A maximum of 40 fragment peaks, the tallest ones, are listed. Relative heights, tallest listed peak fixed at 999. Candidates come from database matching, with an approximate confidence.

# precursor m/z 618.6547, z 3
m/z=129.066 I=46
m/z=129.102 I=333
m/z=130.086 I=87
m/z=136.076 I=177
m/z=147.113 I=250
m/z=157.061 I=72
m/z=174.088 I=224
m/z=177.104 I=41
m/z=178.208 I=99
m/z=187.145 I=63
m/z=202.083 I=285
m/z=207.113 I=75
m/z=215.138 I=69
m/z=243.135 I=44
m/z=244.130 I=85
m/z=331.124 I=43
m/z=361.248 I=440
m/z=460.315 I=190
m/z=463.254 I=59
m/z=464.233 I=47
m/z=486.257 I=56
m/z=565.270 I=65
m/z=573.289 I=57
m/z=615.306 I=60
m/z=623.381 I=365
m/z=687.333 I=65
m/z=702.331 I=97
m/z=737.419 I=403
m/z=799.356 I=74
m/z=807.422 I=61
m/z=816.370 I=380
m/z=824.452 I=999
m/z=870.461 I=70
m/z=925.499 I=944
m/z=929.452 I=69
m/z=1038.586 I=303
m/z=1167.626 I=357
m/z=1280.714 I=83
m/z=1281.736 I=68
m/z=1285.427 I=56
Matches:
1. NSEDKIELTSNYVTIK | near certain, 99%
Modified residues: none; Formula: C80H132N20O30; Monoisotopic mass: 1852.9418 Da; Precursor mass error: +0.2 ppm; Share of listed intensity explained: 89%; Backbone bonds with an ion: 13 of 15; From protein: Uncharacterized protein LOC113501898 isoform X1 (LOC113501898, A0A7E5WFT5); Organism: Trichoplusia ni; Measured neutral mass: 1852.942 Da
Ions assigned: 824.452: y7, 925.499: y8, 361.248: y3, 737.419: y6, 816.370: b7, 623.381: y5, 1167.626: y10, 129.102: y1-H2O, 1038.586: y9, 202.083: b2, 147.113: y1, 174.088: a2, 460.315: y4, 136.076: immonium Y, 130.086: y1-NH3, 244.130: internal DK, 1280.714: y11, 799.356: b7-NH3, 870.461: y15++, 215.138: internal LT, 929.452: b8, 687.333: b6, 187.145: internal LT-CO, 807.422: y7-NH3, 463.254: y8++, 486.257: internal EDKI, 243.135: internal IE, 331.124: b3

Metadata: The study covers Spodoptera frugiperda and Trichoplusia ni. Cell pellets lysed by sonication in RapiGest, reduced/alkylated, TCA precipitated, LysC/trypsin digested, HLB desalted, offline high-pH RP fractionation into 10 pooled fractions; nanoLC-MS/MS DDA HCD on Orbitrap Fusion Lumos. Recorded for this sample: strain: High Five; material: cells; extract: tryptic peptides, high pH reversed-phase prefractionated; method: MaxQuant Andromeda peak list, HCD FTMS. The enzyme used for digestion was trypsin. The software merged each recognised isotope cluster into one peak at charge 1.